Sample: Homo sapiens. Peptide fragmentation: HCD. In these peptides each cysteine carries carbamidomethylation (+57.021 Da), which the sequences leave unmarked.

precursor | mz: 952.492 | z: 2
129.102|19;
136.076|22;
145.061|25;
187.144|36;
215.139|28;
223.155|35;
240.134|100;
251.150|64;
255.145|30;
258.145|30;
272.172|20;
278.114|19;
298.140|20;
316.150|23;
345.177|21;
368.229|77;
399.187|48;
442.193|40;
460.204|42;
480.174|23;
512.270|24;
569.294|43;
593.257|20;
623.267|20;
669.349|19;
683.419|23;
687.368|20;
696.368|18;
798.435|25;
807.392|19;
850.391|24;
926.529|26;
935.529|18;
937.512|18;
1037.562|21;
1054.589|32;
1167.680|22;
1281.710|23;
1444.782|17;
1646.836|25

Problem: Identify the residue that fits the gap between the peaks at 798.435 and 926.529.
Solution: The observed gap, 128.094, agrees with the residue mass of lysine (K), 128.095.

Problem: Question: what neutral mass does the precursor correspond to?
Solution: The calculation (m/z − 1.00728) × 2 returns 1902.969 Da.

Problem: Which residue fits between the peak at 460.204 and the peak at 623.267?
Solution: The step is 163.063; tyrosine (Y) has residue mass 163.063 and matches it.

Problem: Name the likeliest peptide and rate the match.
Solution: (+43.01)-TLSDYNIQKESTLHLV
Match probability: 0.99

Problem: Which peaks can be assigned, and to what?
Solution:
imm(Y) 136.076
b1 145.061
internal TL-28 187.144
internal TL 215.139
internal LH-28 223.155
b2-18 240.134
internal LH 251.150
b2 258.145
internal YN 278.114
internal LSD-18 298.140
internal LSD 316.150
b3 345.177
y3 368.229
b4-18 442.193
b4 460.204
internal SDYN 480.174
b5 623.267
y7 798.435
b7 850.391
y8 926.529
y9-17 1037.562
y9 1054.589
y10 1167.680
y11 1281.710
y12 1444.782
y14 1646.836